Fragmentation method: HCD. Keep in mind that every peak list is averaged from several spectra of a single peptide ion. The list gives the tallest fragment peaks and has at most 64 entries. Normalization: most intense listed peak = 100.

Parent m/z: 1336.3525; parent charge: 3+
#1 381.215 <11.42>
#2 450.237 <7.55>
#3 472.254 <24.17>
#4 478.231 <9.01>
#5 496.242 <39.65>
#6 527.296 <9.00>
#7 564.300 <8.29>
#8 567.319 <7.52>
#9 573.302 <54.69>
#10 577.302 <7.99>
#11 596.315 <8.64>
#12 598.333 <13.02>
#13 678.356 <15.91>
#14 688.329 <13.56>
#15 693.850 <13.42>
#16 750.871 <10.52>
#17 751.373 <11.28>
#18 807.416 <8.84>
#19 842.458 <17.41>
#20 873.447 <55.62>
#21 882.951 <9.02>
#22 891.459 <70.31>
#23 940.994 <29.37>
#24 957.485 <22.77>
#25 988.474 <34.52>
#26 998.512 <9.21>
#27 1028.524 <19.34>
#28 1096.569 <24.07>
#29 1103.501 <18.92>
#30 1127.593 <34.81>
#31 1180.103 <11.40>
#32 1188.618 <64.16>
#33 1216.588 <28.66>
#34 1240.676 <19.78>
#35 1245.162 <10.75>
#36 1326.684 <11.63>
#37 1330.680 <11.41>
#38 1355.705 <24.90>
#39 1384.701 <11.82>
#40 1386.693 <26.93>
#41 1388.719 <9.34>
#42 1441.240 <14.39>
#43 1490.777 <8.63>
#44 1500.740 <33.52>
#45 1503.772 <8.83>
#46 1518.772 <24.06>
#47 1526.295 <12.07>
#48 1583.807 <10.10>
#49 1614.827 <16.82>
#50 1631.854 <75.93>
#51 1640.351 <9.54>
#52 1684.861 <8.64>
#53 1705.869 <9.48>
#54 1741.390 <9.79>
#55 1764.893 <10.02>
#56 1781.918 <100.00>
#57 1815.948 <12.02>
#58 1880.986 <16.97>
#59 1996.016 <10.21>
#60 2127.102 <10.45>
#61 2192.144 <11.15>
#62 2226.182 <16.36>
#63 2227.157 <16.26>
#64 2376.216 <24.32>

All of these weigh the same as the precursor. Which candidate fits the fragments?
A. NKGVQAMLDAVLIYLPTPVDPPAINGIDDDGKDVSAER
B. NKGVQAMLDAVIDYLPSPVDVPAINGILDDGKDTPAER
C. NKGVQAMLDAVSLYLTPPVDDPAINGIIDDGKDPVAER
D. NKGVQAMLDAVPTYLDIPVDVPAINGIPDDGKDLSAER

Choose B, NKGVQAMLDAVIDYLPSPVDVPAINGILDDGKDTPAER.

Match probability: 99%
Explained peaks: 1781.92 is y17+; 1631.85 is b15+; 891.46 is y17++; 1188.62 is y23++; 873.45 is y8+; 573.30 is y5+; 496.24 is internal PSPVD; 1127.59 is b11+; 988.47 is y9+; 1500.74 is y14+; 940.99 is y18++; 1216.59 is y11+; 1386.69 is y13+; 1355.71 is b13+; 2376.22 is y23+; 472.25 is y4+; 1096.57 is y21++; 1518.77 is b14+; 957.49 is b9+; 1240.68 is b12+; 1028.52 is b10+; 1103.50 is y10+; 842.46 is b8+; 1880.99 is y18+; 1614.83 is b15-NH3+; 678.36 is b13++; 688.33 is y6+; 693.85 is y13++; 598.33 is b6+; 1815.95 is b17+; 1326.68 is y25++; 381.22 is internal PSPV; 1330.68 is precursor-NH3+++; 1180.10 is y23-NH3++; 751.37 is b14-NH3++; 2192.14 is y21+; 1245.16 is y24++; 750.87 is y14++; 2127.10 is b20+; 1996.02 is y19+; 1764.89 is y17-NH3+; 998.51 is y19++; 882.95 is y17-NH3++; 527.30 is b5+; 807.42 is y15++; 1684.86 is y16+; 1490.78 is a14+; 564.30 is b11++